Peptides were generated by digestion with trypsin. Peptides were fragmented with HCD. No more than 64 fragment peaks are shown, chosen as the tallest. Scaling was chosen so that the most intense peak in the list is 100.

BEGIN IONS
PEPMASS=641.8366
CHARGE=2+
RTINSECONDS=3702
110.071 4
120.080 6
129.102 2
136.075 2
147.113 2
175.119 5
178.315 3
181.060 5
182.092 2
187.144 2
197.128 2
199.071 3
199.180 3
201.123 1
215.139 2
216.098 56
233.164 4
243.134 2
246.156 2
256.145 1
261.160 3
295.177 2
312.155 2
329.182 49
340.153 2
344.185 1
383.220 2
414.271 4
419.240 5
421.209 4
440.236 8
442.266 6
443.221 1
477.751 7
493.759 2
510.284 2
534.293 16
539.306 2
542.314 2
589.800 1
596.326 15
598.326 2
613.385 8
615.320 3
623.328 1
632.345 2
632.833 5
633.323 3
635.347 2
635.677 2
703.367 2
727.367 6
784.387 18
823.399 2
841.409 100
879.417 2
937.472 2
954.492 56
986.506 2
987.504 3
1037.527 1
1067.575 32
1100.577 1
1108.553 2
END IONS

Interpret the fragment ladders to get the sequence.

The precursor is at m/z 641.8366, its charge is 2+, and its neutral mass is 1281.659 Da.

The y-ion series, read from the C-terminus, with a start of 19.018 (water plus a proton):
y1 175.119: +156.101 = R
y2 246.156: +71.037 = A
y4 440.236: +194.080 = a gap, perhaps G + H
y5 539.306: +99.070 = V
y6 596.326: +57.020 = G
y7 727.367: +131.041 = M
y8 784.387: +57.020 = G
y9 841.409: +57.022 = G
y10 954.492: +113.083 = L/I
y11 1067.575: +113.083 = L/I
From the end of the y ladder to the whole peptide (MH+): 215.09 = a gap, perhaps N + T, or Q + S

The b ladder begins at 1.007 (a proton) and is read from the N-terminus:
b2 216.098: +215.091 = a gap, perhaps N + T, or Q + S
b3 329.182: +113.084 = L/I
b4 442.266: +113.084 = L/I
b(n) 1037.527: +595.261 = a stretch of undetermined residues
b(n) 1108.553: +71.026 = A
The gap from the last b ion to the whole peptide (MH+, less water) is 156.10, which corresponds to R

That gives <215.091>LLGGMGV<194.080>AR; these steps do not settle the rest. I and L are not distinguished.

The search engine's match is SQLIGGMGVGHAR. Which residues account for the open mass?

The gap of 215.091 is SQ, calculated 215.091.
The gap of 194.080 is GH, calculated 194.080.
The whole peptide comes to 1281.661 Da, against 1281.659 measured.

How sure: secure
Matched peaks:
immonium H: 110.071
y_1: 175.119
b_2-NH3: 199.071
b_2: 216.098
y_2: 246.156
b_3-NH3: 312.155
b_3: 329.182
a_4: 414.271
y_9++: 421.209
y_4: 440.236
b_4: 442.266
y_10++: 477.751
y_11++: 534.293
y_5: 539.306
y_6: 596.326
y_12++: 598.326
precursor-H2O++: 632.833
precursor-NH3++: 633.323
y_7: 727.367
y_8: 784.387
y_9: 841.409
y_10-NH3: 937.472
y_10: 954.492
b_11: 1037.527
y_11: 1067.575
b_12: 1108.553